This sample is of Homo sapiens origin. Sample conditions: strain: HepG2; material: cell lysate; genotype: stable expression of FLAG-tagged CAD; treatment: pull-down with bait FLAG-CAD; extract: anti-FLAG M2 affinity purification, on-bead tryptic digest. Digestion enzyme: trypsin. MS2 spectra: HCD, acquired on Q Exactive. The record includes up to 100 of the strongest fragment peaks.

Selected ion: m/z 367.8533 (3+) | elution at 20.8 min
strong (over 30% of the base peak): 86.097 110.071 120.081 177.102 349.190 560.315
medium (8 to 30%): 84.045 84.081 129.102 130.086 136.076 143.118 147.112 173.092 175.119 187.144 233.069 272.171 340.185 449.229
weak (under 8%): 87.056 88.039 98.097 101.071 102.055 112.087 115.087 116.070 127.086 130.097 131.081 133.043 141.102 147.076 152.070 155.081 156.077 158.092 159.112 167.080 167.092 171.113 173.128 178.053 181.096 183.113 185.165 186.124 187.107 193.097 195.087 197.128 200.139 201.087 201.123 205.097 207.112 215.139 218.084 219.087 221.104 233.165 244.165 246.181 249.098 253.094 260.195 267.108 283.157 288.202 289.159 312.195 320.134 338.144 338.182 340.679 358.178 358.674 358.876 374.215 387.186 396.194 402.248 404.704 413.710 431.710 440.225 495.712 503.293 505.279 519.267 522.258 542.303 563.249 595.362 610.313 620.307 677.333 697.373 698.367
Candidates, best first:
#1 GFAEHGTLNR, probability 0.99
PTMs: none | Elemental formula: C47H72N16O15 | Precursor error: +1.6 ppm | Intensity explained: 62% | Bond coverage: 8 of 9 | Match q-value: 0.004 | Protein match: Transcription factor E4F1 (E4F1, Q66K89) | Protein positions: 583-592 | Protein's organism: Homo sapiens | Precursor neutral mass: 1100.538 Da
Fragment matches:
120.081 → imm F
86.097 → imm L/I
177.102 → a2
110.071 → imm H
349.190 → y6++
560.315 → y5
175.119 → y1
187.144 → TL-CO internal
449.229 → y8++
173.092 → AE-CO internal
84.045 → imm E-H2O
340.185 → y6-H2O++
205.097 → b2
404.704 → y7-H2O++
697.373 → y6
249.098 → EH-H2O internal
338.144 → AEH internal
503.293 → y4
102.055 → imm E
267.108 → EH internal
167.092 → HG-CO internal
320.134 → AEH-H2O internal
440.225 → y8-H2O++
413.710 → y7++
158.092 → y1-NH3
542.303 → y5-H2O
197.128 → TL-H2O internal
340.679 → y6-NH3++
215.139 → TL internal
112.087 → imm R-NH3
201.087 → AE internal
195.087 → HG internal
87.056 → imm N
402.248 → y3
289.159 → y2